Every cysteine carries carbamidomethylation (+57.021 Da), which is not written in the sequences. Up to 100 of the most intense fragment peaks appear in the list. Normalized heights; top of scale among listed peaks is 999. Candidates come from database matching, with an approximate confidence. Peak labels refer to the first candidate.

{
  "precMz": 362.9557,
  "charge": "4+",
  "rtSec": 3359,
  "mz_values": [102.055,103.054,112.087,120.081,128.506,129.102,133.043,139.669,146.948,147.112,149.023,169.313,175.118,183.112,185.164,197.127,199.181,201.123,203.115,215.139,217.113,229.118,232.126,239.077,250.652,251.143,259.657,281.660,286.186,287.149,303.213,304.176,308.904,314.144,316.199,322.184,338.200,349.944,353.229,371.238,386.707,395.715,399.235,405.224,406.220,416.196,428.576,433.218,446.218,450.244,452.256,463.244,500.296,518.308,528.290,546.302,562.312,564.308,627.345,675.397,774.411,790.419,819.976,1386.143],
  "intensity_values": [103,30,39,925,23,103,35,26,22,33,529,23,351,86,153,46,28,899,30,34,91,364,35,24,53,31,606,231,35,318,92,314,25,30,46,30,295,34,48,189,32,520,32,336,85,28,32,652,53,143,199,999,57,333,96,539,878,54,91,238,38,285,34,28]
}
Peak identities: immonium E 102.055; immonium R-NH3 112.087; immonium F 120.081; immonium C(cam) 133.043; y1 175.118; internal-LD-CO 201.123; b3 2+ 217.113; internal-LD 229.118; y3 2+ 232.126; y4 2+ 281.660; y2-NH3 286.186; b2-NH3 287.149; y2 303.213; b2 304.176; y5 2+ 338.200; y6-H2O 2+ 386.707; y6 2+ 395.715; internal-REI 399.235; a3 405.224; b3-NH3 416.196; b3 433.218; y3-NH3 446.218; y7 2+ 452.256; y3 463.244; a4 518.308; b4-H2O 528.290; b4 546.302; y4 562.312; y9-H2O 2+ 564.308; y5 675.397; b6 774.411; y6 790.419
Candidate: FREILDLVCKR
Probability: 99%
Mods: only the fixed ones
Theoretical neutral mass: 1447.7970 Da
Precursor mass error: -2.2 ppm
Intensity explained: 77%
Source protein: Terminal uridylyltransferase 4 (TUT4, Q5TAX3)
Location: 947-957
Taxon: Homo sapiens

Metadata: Sample origin: Homo sapiens. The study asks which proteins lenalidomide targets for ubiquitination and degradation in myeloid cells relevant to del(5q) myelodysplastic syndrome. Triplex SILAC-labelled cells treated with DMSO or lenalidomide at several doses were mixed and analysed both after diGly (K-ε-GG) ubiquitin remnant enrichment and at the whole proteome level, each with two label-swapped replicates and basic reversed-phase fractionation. Sample details: extract: whole proteome; method: triplex SILAC (light/medium/heavy), basic reversed-phase fractionation, Q Exactive; silac mix: light lenalidomide 1 uM, medium lenalidomide 10 uM, heavy DMSO; fraction: 08. Enzyme used for proteolysis: trypsin. The fragmentation method was HCD.